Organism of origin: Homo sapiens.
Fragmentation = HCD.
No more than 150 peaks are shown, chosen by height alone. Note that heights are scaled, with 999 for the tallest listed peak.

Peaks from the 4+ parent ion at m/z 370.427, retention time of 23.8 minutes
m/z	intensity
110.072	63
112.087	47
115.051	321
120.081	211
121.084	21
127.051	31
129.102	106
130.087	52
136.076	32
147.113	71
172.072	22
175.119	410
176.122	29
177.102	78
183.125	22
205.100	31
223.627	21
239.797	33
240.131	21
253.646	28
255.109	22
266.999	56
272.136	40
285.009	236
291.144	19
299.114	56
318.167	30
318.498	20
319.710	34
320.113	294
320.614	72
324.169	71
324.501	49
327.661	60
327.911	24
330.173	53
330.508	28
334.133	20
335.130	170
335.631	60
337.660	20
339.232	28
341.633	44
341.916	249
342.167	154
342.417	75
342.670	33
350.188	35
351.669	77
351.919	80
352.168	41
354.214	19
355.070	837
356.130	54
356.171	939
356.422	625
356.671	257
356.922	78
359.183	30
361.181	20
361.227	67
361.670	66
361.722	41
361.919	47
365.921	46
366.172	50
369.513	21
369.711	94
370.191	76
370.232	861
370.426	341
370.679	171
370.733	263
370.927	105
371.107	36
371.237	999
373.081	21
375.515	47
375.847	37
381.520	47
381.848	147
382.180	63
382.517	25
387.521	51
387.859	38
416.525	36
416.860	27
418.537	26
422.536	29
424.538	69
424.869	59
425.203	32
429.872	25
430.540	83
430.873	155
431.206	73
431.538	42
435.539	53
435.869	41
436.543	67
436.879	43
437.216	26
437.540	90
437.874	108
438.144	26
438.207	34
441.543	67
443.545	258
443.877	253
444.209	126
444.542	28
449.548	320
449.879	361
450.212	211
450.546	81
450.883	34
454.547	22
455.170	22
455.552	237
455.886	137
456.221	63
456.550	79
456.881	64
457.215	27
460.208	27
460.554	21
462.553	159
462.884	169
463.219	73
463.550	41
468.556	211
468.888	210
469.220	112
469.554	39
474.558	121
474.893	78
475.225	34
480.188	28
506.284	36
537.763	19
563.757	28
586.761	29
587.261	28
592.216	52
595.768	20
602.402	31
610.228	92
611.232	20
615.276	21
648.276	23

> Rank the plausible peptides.
GGGFGDRDRDRDR
Match confidence: very high, 99%
Other possibilities: none

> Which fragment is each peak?
- 356.171: y12++++
- 356.422: y12++++ isotope
- 175.119: y1+
- 370.426: prec++++
- 115.051: b2+
- 356.671: y12++++ 2nd isotope
- 341.916: y11++++
- 455.552: y11+++
- 120.081: imm F
- 370.679: prec++++ isotope
- 342.167: y11++++ isotope
- 455.886: y11+++ isotope
- 474.558: y12+++
- 370.927: prec++++ 2nd isotope
- 356.922: y12++++ 3rd isotope
- 474.893: y12+++ isotope
- 342.417: y11++++ 2nd isotope
- 436.543: y10+++
- 456.221: y11+++ 2nd isotope
- 327.661: y10++++
- 330.173: y7+++
- 387.521: y9+++
- 366.172: prec-NH3++++
- 112.087: imm R-NH3
- 365.921: prec-H2O++++
- 436.879: y10+++ isotope
- 272.136: y2-H2O+
- 387.859: y9+++ isotope
- 350.188: y5-H2O++
- 475.225: y12+++ 2nd isotope
- 239.797: y5+++
- 342.670: y11++++ 3rd isotope
- 176.122: y1+ isotope
- 586.761: b11-NH3++
- 587.261: b11-NH3++ isotope
- 330.508: y7+++ isotope
- 437.216: y10+++ 2nd isotope
- 327.911: y10++++ isotope
- 172.072: b3+
- 223.627: y3++
- 121.084: imm F isotope
- 240.131: y5+++ isotope